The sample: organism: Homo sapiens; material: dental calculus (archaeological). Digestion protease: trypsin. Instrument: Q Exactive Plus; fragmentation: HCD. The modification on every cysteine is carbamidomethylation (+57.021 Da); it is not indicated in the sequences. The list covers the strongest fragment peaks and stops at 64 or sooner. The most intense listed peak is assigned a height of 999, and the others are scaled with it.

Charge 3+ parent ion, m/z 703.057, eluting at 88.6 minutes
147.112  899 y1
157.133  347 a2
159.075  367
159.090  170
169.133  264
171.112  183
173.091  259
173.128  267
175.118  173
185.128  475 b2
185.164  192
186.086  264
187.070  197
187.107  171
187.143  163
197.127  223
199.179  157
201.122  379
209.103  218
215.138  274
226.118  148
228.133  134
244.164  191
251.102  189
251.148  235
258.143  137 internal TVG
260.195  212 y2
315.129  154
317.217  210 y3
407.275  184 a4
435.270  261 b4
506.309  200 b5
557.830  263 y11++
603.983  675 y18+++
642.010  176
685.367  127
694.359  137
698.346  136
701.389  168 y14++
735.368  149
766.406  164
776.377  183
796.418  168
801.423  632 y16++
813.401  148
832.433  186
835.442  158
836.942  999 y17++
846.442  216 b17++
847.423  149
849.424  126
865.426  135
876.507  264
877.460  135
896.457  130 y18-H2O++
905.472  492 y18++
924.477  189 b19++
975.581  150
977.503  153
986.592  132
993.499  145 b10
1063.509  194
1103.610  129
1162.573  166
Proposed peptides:
1. ALLHAAETADAVREAATVGIK: 0.99
Mods: none; Formula: C91H155N27O30; Calculated monoisotopic mass: 2106.1433 Da; Bonds covered: 10 of 20; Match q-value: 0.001; Observed mass: 2106.149 Da; Residues the ladder does not order: A1-L2, A6-E7, T8-D10, A11-T17